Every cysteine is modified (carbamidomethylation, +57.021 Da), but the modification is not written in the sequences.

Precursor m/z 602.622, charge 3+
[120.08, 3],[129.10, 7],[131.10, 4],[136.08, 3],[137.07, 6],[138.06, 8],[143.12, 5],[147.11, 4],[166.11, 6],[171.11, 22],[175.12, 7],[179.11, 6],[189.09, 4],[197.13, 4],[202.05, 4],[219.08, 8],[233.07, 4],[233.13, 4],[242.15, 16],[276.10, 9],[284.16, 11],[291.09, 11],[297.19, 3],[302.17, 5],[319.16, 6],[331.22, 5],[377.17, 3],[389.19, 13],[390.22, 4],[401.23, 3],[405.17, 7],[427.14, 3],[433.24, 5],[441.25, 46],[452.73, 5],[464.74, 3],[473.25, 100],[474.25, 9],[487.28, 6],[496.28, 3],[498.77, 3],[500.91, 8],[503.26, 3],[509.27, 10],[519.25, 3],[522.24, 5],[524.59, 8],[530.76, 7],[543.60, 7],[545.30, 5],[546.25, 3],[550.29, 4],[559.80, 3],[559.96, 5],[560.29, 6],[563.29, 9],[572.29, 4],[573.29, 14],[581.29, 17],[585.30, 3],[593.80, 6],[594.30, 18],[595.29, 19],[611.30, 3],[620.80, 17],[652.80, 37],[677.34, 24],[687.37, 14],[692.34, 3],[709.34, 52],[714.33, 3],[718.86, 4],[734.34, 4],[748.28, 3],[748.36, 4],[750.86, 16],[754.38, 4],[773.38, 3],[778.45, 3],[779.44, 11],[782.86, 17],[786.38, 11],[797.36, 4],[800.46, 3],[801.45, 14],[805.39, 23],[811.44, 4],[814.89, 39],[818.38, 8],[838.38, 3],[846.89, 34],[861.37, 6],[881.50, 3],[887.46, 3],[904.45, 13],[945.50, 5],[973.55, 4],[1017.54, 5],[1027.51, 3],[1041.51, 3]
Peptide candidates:
* LGAM(+15.99)LDEDPQLM(+15.99)ERR: 99%
Modified residues: oxidation on M4 and oxidation on M12
Monoisotopic mass: 1804.8448 Da
Explained intensity: 59%
From protein: Phragmoplastin DRP1C (DRP1C, Q8LF21)
Precursor neutral mass: 1804.844 Da
Fragment ions:
175.12 → y1
331.22 → y2
166.11 → y2++
945.50 → y7
473.25 → y7++
530.76 → y8++
595.29 → y9++
652.80 → y10++
709.34 → y11++
782.86 → y12++
522.24 → y12+++
818.38 → y13++
846.89 → y14++
171.11 → b2
242.15 → b3
389.19 → b4
861.37 → b8
881.50 → y7-CH4SO
441.25 → y7-CH4SO++
464.74 → y7-NH3++
498.77 → y8-CH4SO++
563.29 → y9-CH4SO++
620.80 → y10-CH4SO++
677.34 → y11-CH4SO++
750.86 → y12-CH4SO++
786.38 → y13-CH4SO++
814.89 → y14-CH4SO++
838.38 → y14-NH3++
797.36 → b8-CH4SO
143.12 → a2
581.29 → p-CH4SO+++
276.10 → GAM(+15.99) internal

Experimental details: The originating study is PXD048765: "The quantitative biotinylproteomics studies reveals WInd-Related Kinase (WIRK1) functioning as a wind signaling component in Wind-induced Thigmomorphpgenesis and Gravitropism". Taxonomy: Arabidopsis thaliana. Conditions of this sample: material: aerial parts; treatment: wind 4 m/s for 5 min; genotype: MKK1-TurboID transgenic. These spectra were measured on Orbitrap Fusion Lumos.